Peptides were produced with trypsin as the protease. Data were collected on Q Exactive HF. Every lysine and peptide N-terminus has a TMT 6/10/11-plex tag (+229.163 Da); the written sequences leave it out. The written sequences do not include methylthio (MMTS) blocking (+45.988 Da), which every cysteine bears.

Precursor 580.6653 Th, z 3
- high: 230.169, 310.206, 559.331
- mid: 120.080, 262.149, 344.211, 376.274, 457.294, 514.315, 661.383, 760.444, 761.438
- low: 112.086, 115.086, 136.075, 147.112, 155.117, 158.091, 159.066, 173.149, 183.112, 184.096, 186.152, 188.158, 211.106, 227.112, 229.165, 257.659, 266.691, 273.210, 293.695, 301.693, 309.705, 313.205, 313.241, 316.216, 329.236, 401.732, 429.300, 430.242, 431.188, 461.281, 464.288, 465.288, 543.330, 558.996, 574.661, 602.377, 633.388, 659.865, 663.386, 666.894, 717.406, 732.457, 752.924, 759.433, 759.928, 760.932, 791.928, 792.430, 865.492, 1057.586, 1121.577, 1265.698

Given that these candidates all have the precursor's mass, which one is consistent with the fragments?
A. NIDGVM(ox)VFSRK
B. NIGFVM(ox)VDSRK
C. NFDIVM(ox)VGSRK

Option B.

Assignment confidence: very high, 99%
Peak annotations:
- 112.09: R-NH3 immonium
- 120.08: F immonium
- 230.17: whole tag
- 266.69: y2++
- 301.69: y3-NH3++
- 310.21: y3++
- 316.22: a1
- 344.21: b1
- 376.27: y1
- 429.30: a2
- 457.29: b2
- 514.32: b3
- 559.33: precursor-CH4SO+++
- 574.66: precursor-H2O+++
- 602.38: y3-NH3
- 633.39: a4
- 661.38: b4
- 717.41: y4-NH3
- 732.46: a5
- 760.44: b5
- 1057.59: b8-CH4SO
- 1121.58: b8